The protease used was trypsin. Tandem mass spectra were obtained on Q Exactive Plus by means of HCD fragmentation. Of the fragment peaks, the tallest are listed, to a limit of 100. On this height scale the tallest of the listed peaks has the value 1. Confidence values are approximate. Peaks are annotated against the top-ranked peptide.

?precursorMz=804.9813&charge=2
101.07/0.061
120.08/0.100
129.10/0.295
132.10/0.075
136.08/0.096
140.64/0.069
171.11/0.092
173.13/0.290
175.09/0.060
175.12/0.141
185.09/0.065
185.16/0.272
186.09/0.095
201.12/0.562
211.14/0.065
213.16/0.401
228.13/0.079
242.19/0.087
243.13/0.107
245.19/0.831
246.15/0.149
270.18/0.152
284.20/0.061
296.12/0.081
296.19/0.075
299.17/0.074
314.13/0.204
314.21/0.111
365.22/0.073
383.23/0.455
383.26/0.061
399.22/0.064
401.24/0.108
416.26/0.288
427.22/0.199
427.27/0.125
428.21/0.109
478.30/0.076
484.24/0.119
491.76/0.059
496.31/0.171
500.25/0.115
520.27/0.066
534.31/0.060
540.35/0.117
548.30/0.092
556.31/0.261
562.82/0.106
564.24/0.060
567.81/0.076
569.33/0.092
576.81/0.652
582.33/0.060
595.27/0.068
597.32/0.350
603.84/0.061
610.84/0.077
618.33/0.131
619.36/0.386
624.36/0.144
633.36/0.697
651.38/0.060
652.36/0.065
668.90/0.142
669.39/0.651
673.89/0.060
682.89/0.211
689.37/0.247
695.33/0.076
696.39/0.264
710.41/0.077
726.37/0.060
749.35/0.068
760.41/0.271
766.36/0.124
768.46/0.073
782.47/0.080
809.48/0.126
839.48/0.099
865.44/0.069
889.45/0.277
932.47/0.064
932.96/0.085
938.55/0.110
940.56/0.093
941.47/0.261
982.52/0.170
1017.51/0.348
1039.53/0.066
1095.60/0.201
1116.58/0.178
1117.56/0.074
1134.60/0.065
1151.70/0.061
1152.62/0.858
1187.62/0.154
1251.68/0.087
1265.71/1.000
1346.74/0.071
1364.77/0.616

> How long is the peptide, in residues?
Residue count: 15.

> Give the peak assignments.
132.10 y1+ | 245.19 y2+ | 940.56 y9+ | 242.19 b2+ | 427.27 b4+ | 540.35 b5+ | 669.39 b6+ | 982.52 b9+ | 491.76 b9++ | 1095.60 b10+ | 548.30 b10++ | 1152.62 b11+ | 576.81 b11++ | 1265.71 b12+ | 633.36 b12++ | 1364.77 b13+ | 682.89 b13++ | 651.38 b6-H2O+ | 652.36 b6-NH3+ | 567.81 b11-H2O++ | 624.36 b12-H2O++ | 673.89 b13-H2O++ | 270.18 int. GLV | 284.20 int. LGL | 296.12 int. EPS-H2O | 299.17 int. GQL | 314.13 int. EPS | 383.26 int. LGLV | 427.22 int. LEPS | 428.21 int. GQLE | 484.24 int. PSELG | 597.32 int. PSELGL | 101.07 imm(Q)

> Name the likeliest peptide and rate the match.
LKGQLEPSELGLVLL 99%

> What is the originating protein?
Glycylpeptide N-tetradecanoyltransferase (AXG93_1774s1220, A0A176W3D7), residues 537 to 551.

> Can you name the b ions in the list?
b2, b4, b5, b6, b9, b10, b11, b12 and b13.